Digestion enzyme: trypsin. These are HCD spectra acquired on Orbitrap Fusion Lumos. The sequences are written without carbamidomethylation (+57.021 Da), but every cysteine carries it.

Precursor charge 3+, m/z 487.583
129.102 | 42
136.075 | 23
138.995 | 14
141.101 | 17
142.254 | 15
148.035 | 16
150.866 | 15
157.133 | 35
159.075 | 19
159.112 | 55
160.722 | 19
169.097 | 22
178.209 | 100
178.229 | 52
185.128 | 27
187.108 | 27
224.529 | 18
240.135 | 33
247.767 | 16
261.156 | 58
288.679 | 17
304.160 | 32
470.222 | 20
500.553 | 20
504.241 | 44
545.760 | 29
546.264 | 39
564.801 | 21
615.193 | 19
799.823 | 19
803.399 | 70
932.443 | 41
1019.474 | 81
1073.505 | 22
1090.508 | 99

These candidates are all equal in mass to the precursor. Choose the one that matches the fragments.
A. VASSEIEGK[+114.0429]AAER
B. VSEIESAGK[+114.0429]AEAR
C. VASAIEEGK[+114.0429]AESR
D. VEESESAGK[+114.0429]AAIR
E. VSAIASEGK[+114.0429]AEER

Answer: E (VSAIASEGK[+114.0429]AEER). The b and y ions that match come to 1 for A, 1 for B, 1 for C, 0 for D and 8 for E.

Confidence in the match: almost certain, 99%
Fragment ions:
1090.508	y9
1019.474	y8
803.399	y6
159.112	a2
504.241	y4
932.443	y7
546.264	y9++ M+1
157.133	int(AI-CO)
240.135	b3-H2O
304.160	y2
545.760	y9++
187.108	b2
185.128	int(AI)
169.097	b2-H2O
159.075	int(SA)